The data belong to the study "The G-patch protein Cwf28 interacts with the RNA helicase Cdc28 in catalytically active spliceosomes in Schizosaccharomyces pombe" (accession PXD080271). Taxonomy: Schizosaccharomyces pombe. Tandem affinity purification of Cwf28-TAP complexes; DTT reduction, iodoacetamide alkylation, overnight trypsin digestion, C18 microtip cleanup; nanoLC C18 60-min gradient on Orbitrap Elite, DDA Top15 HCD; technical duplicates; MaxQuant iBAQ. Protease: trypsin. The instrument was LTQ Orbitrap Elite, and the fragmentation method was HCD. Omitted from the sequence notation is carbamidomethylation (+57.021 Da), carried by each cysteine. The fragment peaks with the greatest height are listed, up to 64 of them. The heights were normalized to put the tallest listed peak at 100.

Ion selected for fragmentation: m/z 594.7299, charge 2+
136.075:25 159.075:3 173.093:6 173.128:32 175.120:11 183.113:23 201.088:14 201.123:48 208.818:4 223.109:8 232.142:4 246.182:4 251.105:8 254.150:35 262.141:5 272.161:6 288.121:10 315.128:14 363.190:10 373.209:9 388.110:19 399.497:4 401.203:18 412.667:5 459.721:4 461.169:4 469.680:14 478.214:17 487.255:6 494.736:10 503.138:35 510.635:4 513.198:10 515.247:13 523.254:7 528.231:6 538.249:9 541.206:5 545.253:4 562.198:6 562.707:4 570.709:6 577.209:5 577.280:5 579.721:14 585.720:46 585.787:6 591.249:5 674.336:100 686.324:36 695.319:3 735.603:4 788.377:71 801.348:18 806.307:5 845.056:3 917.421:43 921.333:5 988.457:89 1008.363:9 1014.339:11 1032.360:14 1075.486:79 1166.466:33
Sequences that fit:
1. YSDDYYQGR, carrying a sodium ion in place of a proton (+21.982 Da) at an undetermined site	probable
Protein match: Pre-mRNA-splicing factor cwf28 (cwf28, O43031); Residues: 343-351; Species: Schizosaccharomyces pombe; Observed mass: 1187.445 Da
Peaks accounted for:
136.075 Imm-Y
175.120 y1
223.109 a2
232.142 y2
251.105 b2
388.110 b3
461.169 y7-17^2
469.680 y7^2
503.138 b4
513.198 y8^2
523.254 y4
585.720 precursor-18^2
686.324 y5
801.348 y6
921.333 y7-17
1008.363 y8-17
1014.339 b8